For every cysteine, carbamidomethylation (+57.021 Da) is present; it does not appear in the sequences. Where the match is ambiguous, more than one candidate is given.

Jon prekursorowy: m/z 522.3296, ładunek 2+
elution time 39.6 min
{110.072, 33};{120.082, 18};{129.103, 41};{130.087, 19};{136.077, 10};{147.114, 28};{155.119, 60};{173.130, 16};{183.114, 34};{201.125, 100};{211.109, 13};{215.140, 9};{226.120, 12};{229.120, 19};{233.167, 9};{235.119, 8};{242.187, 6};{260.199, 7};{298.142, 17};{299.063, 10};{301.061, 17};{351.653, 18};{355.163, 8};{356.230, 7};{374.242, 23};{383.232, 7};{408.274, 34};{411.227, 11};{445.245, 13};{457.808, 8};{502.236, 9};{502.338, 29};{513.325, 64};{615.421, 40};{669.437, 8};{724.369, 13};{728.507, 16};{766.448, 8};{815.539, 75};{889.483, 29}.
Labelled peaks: 129.103 (y1-H2O); 130.087 (y1-NH3); 147.114 (y1); 201.125 (a2); 211.109 (b2-H2O); 229.120 (b2); 242.187 (y2-H2O); 260.199 (y2); 298.142 (b3-H2O); 356.230 (y3-H2O); 374.242 (y3); 408.274 (y7^2); 411.227 (b4-H2O); 457.808 (y8^2); 502.338 (y4); 513.325 (prec-H2O^2); 615.421 (y5); 728.507 (y6); 766.448 (b7-H2O); 815.539 (y7)
Sequence: EVSLLKNLK
Assignment confidence: almost certain, 99%
PTMs: none
Chemical formula: C47H86N12O14
Calculated monoisotopic mass: 1042.6386 Da
Explained intensity: 62%
Source protein: Cyclin-dependent kinase 18 (CDK18, Q07002)
Residues: 190-198
Residues the ladder does not order: none

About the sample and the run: Species of origin: Homo sapiens. Proteolysis: trypsin. The experiment used HCD for fragmentation.